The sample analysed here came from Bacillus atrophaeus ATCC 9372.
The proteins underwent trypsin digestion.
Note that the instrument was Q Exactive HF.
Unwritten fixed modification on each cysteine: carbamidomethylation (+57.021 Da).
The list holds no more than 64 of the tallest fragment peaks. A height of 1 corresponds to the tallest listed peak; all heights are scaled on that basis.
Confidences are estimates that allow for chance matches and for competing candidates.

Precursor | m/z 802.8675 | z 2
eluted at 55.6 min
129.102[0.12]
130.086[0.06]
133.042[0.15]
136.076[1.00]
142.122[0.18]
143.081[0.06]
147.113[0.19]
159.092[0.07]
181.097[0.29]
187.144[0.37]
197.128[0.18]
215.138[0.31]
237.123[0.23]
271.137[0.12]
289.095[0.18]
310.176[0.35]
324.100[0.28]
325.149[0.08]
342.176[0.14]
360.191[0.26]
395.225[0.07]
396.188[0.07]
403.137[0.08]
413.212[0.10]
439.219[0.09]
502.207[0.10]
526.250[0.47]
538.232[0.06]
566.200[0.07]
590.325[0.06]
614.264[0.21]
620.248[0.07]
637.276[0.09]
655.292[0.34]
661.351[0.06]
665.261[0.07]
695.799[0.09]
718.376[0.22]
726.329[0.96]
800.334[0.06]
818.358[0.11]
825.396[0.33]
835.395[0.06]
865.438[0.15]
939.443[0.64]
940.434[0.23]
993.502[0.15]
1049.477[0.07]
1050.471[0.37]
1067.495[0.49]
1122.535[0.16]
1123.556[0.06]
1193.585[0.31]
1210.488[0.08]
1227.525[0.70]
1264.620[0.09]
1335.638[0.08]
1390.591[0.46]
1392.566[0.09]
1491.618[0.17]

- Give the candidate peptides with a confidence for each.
  ITYCQNVAESEYK
Reliability: 99%

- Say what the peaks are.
  147.11 is y1 +K, 310.18 is y2 +Y, 439.22 is y3 +E, 526.25 is y4 +S, 655.29 is y5 +E, 726.33 is y6 +A, 825.40 is y7 +V, 939.44 is y8 +N, 1067.50 is y9 +Q, 1227.53 is y10 +C, 614.26 is y10(2+), 1390.59 is y11 +Y, 695.80 is y11(2+), 215.14 is b2 +IT, 538.23 is b4 +YC, 129.10 is y1-H2O, 130.09 is y1-NH3, 637.28 is y5-H2O, 1050.47 is y9-NH3, 197.13 is b2-H2O, 360.19 is b3-H2O, 187.14 is a2, 289.10 is int. CQ, 324.10 is int. YC, 403.14 is int. CQN, 502.21 is int. CQNV, 566.20 is int. YCQN, 133.04 is Imm-C(cam), 136.08 is Imm-Y
Likely also present: AAQAAAEQFGAGTASVR (2+, m/z 803.40): 143.08 is b2, 271.14 is b3, 342.18 is b4, 413.21 is b5, 590.33 is y6, 993.50 is y10, 1193.59 is y12, 1264.62 is y13